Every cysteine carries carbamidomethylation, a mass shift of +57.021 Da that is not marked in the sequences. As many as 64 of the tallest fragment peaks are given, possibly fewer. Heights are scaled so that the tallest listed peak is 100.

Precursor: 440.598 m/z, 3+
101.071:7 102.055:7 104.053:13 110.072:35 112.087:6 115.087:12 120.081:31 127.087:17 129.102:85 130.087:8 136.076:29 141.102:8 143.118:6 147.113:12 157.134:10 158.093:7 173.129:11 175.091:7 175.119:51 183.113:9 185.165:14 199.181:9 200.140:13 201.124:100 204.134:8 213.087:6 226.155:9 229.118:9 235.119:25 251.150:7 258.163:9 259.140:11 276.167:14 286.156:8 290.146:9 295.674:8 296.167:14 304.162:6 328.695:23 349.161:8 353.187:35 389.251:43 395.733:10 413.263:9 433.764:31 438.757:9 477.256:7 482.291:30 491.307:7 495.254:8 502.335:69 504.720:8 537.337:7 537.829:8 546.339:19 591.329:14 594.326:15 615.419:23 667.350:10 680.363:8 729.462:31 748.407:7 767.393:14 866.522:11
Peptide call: DIKPHNILITR
Estimated confidence: 99%
Mods: none | Formula: C59H102N18O16 | Share of listed intensity explained: 55% | Residues whose order the peaks leave open: D1-I2
Ions assigned: 110.072: imm(H), 112.087: imm(R-NH3), 158.093: y1-NH3, 175.119: y1, 201.124: a2, 226.155: int KP, 229.118: b2, 235.119: int PH, 259.140: y2-NH3, 276.167: y2, 296.167: b5^2, 349.161: int PHN, 353.187: b6^2, 389.251: y3, 433.764: y7^2, 477.256: int KPHN, 482.291: y8^2, 502.335: y4, 537.337: y9-H2O^2, 537.829: y9-NH3^2, 546.339: y9^2, 591.329: b5, 615.419: y5, 729.462: y6, 866.522: y7

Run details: Species of origin: Moorella thermoacetica ATCC 39073. The sample: strain: ATCC 39073; material: spores; treatment: sporulation at 55 °C; medium: meat liver agar; extract: total spore protein extract. Cleavage enzyme: trypsin. Data were collected with HCD fragmentation on Exactive Plus.